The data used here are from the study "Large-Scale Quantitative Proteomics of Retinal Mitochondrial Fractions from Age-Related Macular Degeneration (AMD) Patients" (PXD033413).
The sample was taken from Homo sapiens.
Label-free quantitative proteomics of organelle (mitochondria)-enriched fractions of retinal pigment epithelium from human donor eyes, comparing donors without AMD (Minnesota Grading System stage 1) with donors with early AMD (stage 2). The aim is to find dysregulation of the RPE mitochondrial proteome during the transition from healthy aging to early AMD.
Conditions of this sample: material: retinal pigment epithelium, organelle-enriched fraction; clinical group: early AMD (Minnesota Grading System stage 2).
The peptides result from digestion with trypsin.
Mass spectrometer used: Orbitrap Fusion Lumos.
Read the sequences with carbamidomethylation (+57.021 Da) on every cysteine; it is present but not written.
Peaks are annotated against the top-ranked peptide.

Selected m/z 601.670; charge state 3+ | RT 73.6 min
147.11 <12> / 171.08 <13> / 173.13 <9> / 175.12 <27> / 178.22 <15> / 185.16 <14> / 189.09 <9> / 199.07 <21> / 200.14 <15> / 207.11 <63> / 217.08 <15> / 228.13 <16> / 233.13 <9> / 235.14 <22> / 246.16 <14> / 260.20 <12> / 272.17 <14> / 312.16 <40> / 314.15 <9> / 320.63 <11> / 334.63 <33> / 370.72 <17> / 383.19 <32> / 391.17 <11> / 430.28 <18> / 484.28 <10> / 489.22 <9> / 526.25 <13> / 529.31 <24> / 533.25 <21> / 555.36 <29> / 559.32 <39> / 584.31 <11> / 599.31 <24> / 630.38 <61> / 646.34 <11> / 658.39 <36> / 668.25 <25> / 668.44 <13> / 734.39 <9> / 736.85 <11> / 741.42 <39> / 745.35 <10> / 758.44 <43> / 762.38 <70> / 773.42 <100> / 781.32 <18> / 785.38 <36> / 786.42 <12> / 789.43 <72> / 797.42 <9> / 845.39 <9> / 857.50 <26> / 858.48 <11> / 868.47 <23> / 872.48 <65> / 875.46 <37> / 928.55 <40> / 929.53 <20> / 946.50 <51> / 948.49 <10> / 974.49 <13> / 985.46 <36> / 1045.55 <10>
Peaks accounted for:
| m/z | ion |
|---|---|
| 147.11 | y1 +K |
| 260.20 | y2 +I |
| 630.38 | y6 |
| 758.44 | y7 +Q |
| 857.50 | y8 +V |
| 928.55 | y9 +A |
| 599.31 | b5 |
| 762.38 | b6 +Y |
| 875.46 | b7 +I |
| 946.50 | b8 +A |
| 741.42 | y7-NH3 |
| 370.72 | y7-H2O++ |
| 745.35 | b6-NH3 |
| 734.39 | a6 |
ID: KINDQYIAVQGAELIK 99%
Mods: none
Theoretical neutral mass: 1801.9938 Da
Share of listed intensity explained: 29%
Source protein: Transmembrane protein 168 (TMEM168, Q9H0V1)
Position in protein: 558-573
Residues the ladder does not order: K1-Q5, G11-L14
Another precursor seems to contribute: ESIVDVEGVVR/2 at m/z 601.32, with y1 175.12, b2 217.08, y4 430.28, y5 559.32, y6 658.39, y7 773.42, y8 872.48